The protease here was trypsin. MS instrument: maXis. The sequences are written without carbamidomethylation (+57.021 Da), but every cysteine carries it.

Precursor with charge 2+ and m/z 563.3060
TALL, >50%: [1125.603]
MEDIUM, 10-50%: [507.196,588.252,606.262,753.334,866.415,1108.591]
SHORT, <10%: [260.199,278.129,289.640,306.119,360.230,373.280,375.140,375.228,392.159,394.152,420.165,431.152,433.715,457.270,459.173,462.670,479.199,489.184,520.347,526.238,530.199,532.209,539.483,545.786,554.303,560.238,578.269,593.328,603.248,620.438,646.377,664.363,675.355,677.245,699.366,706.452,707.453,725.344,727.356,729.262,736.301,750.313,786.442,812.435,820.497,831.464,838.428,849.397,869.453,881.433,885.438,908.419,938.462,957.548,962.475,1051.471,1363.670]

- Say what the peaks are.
  260.199 → y2 +IK
373.280 → y3 +L
520.347 → y4 +F
706.452 → y6 +SV
820.497 → y7 +N
957.548 → y8 +H
306.119 → b3 +[-17.0265]-QGH
420.165 → b4 +N
507.196 → b5 +S
606.262 → b6 +V
753.334 → b7 +F
866.415 → b8 +L
433.715 → b8(2+)
489.184 → b5-H2O
588.252 → b6-H2O
736.301 → b7-NH3
849.397 → b8-NH3
962.475 → b9-NH3
278.129 → a3
479.199 → a5
578.269 → a6
838.428 → a8
554.303 → precursor-H2O(2+)
1125.603 → precursor
360.230 → int(VFL)

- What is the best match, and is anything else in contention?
  1. [-17.0265]-QGHNSVFLIK	confident

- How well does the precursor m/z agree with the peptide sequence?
  m/z (calc) = 563.3062; error = -0.4 ppm.

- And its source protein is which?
  Hemopexin (HPX, P02790), residues 103 to 112.